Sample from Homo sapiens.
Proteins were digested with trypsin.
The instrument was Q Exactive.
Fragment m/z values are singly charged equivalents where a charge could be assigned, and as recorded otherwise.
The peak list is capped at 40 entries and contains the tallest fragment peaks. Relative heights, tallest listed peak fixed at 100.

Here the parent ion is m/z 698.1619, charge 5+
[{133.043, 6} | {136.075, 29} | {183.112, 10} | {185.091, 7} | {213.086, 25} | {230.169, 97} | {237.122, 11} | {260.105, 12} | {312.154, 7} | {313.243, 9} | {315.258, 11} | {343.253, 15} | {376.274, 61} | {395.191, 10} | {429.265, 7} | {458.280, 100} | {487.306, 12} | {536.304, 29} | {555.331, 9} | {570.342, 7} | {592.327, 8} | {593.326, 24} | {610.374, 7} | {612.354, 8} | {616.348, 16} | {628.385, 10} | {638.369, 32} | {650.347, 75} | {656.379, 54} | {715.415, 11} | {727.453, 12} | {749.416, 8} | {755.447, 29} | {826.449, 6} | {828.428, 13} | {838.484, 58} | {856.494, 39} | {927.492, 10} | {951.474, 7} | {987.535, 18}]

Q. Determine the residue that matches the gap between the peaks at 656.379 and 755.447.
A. Peak-to-peak difference 99.068; matches valine (V), residue mass 99.068.

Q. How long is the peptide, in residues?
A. It contains 25 residues.

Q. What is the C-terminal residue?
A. K (lysine).

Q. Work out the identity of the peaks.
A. y1 +K[TMT6plex] at 376.274; y2 +C[Carbamidomethyl] at 536.304; y3 +G at 593.326; y4 +G at 650.347; y5 +V at 749.416; y7 +SD at 951.474; b1 +[TMT6plex]-I at 343.253; b2 +D at 458.280; b3 +P at 555.331; b4 +T at 656.379; b5 +V at 755.447; b6 +T at 856.494; b7 +M at 987.535; b4-H2O at 638.369; b6-H2O at 838.484; a1 at 315.258; a4 at 628.385; a5 at 727.453; DP-CO internal at 185.091; DP internal at 213.086; MQ internal at 260.105; PDV internal at 312.154; EK[TMT6plex] internal at 487.306; K[TMT6plex]PD internal at 570.342; EEK[TMT6plex] internal at 616.348; VEEK[TMT6plex] internal at 715.415; Imm-C(cam) at 133.043; Imm-Y at 136.075; whole tag at 230.169

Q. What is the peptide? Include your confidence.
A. [TMT6plex]-IDPTVTMMQVEEK[TMT6plex]PDVTYSDVGGC[Carbamidomethyl]K[TMT6plex] (near certain, 99%)

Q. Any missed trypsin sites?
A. No site was missed.

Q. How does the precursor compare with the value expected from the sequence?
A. Taking 698.1613 as the calculated m/z, the error equals +0.9 ppm.

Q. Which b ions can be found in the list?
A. b1, b2, b3, b4, b5, b6 and b7.